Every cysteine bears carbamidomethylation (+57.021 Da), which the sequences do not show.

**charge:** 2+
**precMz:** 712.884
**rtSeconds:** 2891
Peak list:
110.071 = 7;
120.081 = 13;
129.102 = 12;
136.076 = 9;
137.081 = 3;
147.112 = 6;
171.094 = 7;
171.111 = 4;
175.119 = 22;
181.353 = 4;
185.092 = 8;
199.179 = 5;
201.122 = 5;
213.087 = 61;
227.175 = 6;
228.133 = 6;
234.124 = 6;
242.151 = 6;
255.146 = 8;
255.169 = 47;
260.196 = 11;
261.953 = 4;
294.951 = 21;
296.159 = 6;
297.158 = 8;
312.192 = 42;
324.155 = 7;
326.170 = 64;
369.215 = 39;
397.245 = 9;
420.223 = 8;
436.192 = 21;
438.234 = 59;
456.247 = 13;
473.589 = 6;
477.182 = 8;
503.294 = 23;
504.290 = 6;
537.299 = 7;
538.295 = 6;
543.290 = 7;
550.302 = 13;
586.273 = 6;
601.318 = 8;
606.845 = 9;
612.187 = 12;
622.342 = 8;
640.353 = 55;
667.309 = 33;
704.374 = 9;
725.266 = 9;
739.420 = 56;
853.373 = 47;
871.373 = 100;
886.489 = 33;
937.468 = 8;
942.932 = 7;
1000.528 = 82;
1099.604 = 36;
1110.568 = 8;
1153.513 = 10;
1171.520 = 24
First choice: PDIVNFVHTNLR (99%)
PTMs: none
Formula: C64H101N19O18
Calculated mass: 1423.7572 Da
Explained intensity: 42%
Bond coverage: 8 of 11
Organism: Homo sapiens
Fragment assignments: y1 (175.119) | y4 (503.294) | y5 (640.353) | y6 (739.420) | y7 (886.489) | y8 (1000.528) | y9 (1099.604) | y9^2 (550.302) | y10^2 (606.845) | b2 (213.087) | b3 (326.170) | y5-H2O (622.342) | a2 (185.092) | prec-NH3^2 (704.374) | int. NL (228.133) | immonium H (110.071) | immonium F (120.081)

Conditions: The sample was taken from Homo sapiens. Cleavage enzyme: trypsin. Fragmentation by HCD.